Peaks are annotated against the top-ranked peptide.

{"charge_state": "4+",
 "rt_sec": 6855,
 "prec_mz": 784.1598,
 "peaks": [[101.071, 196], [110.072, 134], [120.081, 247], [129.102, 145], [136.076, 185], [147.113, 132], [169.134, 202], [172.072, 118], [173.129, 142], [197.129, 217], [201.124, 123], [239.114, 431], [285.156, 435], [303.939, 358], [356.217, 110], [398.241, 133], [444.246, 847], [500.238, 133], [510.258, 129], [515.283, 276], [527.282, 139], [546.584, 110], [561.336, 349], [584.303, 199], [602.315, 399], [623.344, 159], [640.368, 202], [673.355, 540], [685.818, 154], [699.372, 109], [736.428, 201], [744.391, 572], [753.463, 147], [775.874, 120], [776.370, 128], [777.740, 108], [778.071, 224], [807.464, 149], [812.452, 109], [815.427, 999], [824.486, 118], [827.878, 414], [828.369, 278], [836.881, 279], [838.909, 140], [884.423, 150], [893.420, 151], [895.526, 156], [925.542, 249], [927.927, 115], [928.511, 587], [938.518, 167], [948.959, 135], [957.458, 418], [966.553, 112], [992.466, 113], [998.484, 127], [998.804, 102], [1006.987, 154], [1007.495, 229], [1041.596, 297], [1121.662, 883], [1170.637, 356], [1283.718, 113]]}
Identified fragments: 147.113 -> y1; 699.372 -> y5; 812.452 -> y6; 925.542 -> y7; 1121.662 -> y9; 561.336 -> y9^2+; 239.114 -> b2; 776.370 -> b7; 685.818 -> b12^2+; 500.238 -> b13^3+; 836.881 -> b15^2+; 893.420 -> b16^2+; 957.458 -> b17^2+; 1006.987 -> b18^2+; 129.102 -> y1-H2O; 1170.637 -> y20-H2O^2+; 827.878 -> b15-H2O^2+; 828.369 -> b15-NH3^2+; 884.423 -> b16-H2O^2+; 998.484 -> b18-NH3^2+; 356.217 -> LLE internal; 101.071 -> immonium Q; 110.072 -> immonium H; 120.081 -> immonium F; 136.076 -> immonium Y; 1007.495 -> b18^2+ isotope
Candidate peptides: {"HTPPDVEREPPDQSSIQVPVLLLEYFK": "90%"}
Modified residues: none
Monoisotopic mass: 3132.6132 Da
Cleavages seen: 12 of 26
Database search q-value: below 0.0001
Protein match: E3 ubiquitin-protein ligase DTX3L (Dtx3l, Q3UIR3)
Protein positions: 226-252
Precursor neutral mass: 3132.610 Da
Order not fixed by the main ion series: H1-T2, P3-E7, R8-D12, P19-V20, L23-F26
Further peaks fit a co-eluting peptide: GNLLELLAAASAPAEK/2 at m/z 784.44, with 172.072 -> b2; 285.156 -> b3; 398.241 -> b4; 444.246 -> y4; 515.283 -> y5; 527.282 -> b5; 602.315 -> y6; 640.368 -> b6; 673.355 -> y7; 744.391 -> y8; 815.427 -> y9; 824.486 -> b8; 895.526 -> b9; 928.511 -> y10; 1041.596 -> y11; 1283.718 -> y13

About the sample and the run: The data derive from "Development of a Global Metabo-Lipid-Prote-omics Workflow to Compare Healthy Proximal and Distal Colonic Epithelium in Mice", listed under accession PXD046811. The sample derives from Mus musculus. Digestion: trypsin. Instrument: Q Exactive HF-X, HCD.